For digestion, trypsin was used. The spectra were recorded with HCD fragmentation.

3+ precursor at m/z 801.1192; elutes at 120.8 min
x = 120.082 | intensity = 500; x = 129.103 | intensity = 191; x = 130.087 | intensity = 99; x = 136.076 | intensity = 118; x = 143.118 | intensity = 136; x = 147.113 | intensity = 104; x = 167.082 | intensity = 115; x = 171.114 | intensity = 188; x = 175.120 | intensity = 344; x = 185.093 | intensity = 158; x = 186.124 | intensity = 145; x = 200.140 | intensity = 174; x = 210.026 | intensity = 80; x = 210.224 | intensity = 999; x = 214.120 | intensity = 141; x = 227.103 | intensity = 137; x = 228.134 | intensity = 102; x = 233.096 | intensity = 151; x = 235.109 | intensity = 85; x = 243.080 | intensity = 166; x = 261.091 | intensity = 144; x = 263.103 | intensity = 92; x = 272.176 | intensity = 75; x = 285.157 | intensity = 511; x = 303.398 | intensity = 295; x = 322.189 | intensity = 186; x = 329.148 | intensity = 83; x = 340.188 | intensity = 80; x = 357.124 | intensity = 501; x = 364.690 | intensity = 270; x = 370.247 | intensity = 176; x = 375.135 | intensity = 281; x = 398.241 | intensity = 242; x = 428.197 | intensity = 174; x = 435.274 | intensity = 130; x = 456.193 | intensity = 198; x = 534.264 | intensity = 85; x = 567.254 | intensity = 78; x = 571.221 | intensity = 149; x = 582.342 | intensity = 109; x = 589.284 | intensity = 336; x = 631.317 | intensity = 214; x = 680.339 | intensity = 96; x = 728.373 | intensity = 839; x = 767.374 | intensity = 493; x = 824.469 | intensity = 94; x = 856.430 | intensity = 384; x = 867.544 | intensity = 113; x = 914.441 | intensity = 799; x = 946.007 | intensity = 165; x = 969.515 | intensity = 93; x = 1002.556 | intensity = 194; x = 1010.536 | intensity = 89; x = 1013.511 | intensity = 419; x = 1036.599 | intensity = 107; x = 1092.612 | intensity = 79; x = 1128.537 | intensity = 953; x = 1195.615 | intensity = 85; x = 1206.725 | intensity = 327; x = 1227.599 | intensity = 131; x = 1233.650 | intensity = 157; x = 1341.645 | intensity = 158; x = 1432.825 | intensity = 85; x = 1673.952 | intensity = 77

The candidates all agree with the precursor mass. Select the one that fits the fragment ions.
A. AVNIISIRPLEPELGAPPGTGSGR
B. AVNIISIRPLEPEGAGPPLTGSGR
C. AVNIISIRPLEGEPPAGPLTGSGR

The answer is A, AVNIISIRPLEPELGAPPGTGSGR.

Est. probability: 99%
Labelled peaks: a(2) (143.118), b(2) (171.114), y(1) (175.120), b(3) (285.157), internal PLE (340.188), y(8)++ (364.690), a(4) (370.247), b(4) (398.241), y(6) (534.264), y(7) (631.317), y(8) (728.373), y(10) (856.430), b(8) (867.544), y(19)++ (946.007), y(11) (969.515), y(20)++ (1002.556), y(13) (1195.615), b(11) (1206.725), b(13) (1432.825), b(16) (1673.952)